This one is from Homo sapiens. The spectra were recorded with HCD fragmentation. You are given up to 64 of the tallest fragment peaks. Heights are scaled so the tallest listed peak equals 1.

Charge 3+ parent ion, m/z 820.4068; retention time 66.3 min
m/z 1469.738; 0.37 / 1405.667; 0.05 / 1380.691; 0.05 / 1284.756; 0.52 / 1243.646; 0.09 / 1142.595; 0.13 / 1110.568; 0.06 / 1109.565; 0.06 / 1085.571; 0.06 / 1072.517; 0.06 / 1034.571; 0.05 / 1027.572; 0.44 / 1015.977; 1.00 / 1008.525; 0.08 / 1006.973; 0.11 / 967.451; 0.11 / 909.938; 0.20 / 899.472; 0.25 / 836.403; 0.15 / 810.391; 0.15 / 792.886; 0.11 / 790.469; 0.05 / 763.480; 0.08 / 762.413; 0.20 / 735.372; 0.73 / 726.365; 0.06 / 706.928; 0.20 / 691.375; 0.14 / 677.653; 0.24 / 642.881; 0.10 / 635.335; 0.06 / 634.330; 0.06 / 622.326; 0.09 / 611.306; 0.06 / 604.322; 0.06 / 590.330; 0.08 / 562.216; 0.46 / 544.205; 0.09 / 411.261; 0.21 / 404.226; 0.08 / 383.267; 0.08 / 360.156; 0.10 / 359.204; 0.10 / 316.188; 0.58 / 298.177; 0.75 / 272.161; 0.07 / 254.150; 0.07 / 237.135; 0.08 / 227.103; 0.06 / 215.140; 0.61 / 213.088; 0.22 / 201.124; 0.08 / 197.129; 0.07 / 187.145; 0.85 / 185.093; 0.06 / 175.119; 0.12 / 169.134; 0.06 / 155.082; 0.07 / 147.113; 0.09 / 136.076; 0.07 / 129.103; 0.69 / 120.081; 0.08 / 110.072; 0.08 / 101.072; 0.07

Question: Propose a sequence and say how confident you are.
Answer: TITLPDFSDPETGSVHATSVAASR (firm)

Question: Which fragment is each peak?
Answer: 110.072 imm H, 120.081 imm F, 175.119 y1+, 185.093 internal-PD-CO, 187.145 a2+, 197.129 b2-H2O+, 213.088 internal-PD, 215.140 b2+, 227.103 internal-PE, 237.135 internal-VH, 298.177 b3-H2O+, 316.188 b3+, 360.156 internal-PDF, 404.226 y4+, 411.261 b4-H2O+, 562.216 internal-PDFSD, 590.330 y6+, 622.326 y13++, 691.375 y7+, 726.365 y15-H2O++, 735.372 y15++, 762.413 y8+, 792.886 y16++, 836.403 y17++, 899.472 y9+, 909.938 y18++, 967.451 y19++, 1006.973 y20-H2O++, 1015.977 y20++, 1072.517 y21++, 1085.571 y11+, 1142.595 y12+, 1243.646 y13+, 1469.738 y15+

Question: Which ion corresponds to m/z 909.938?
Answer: For m/z 909.938, the assignment is y18++: the last 18 residues (FSDPETGSVHATSVAASR), charge 2+.